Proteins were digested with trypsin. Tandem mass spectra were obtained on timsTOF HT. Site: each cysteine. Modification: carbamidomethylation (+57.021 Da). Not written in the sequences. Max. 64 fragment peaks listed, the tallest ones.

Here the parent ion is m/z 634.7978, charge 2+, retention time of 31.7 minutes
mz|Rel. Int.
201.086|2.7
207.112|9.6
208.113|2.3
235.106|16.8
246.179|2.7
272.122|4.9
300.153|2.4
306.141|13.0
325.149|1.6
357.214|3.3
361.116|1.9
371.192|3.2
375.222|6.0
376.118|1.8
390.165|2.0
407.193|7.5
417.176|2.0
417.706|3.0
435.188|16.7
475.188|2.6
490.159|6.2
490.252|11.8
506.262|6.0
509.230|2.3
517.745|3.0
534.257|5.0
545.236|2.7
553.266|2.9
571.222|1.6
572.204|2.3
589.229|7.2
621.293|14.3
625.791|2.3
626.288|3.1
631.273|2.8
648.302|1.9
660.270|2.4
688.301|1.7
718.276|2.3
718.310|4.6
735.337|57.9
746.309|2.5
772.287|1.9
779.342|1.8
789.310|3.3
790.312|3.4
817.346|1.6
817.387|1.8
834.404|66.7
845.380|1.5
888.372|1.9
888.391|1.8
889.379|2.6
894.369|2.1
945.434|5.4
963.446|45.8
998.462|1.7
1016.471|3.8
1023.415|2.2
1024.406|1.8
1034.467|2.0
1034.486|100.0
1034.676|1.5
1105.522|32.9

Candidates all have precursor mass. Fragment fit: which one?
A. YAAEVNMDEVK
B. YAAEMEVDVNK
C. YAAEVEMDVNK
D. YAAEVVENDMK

A - YAAEVNMDEVK. b and y ion matches: 19 for A, 10 for B, 12 for C and 12 for D.

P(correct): 0.99
Matched peaks:
246.179 → y2
375.222 → y3
490.252 → y4
621.293 → y5
735.337 → y6
834.404 → y7
417.706 → y7^2
963.446 → y8
1034.486 → y9
517.745 → y9^2
1105.522 → y10
553.266 → y10^2
235.106 → b2
435.188 → b4
534.257 → b5
648.302 → b6
779.342 → b7
894.369 → b8
1023.415 → b9
357.214 → y3-H2O
718.310 → y6-NH3
945.434 → y8-H2O
1016.471 → y9-H2O
509.230 → y9-NH3^2
417.176 → b4-H2O
631.273 → b6-NH3
207.112 → a2
407.193 → a4
506.262 → a5
625.791 → prec-H2O^2
626.288 → prec-NH3^2
201.086 → internal AE
300.153 → internal AEV
361.116 → internal NMD
371.192 → internal AAEV
376.118 → internal MDE
475.188 → internal MDEV
490.159 → internal NMDE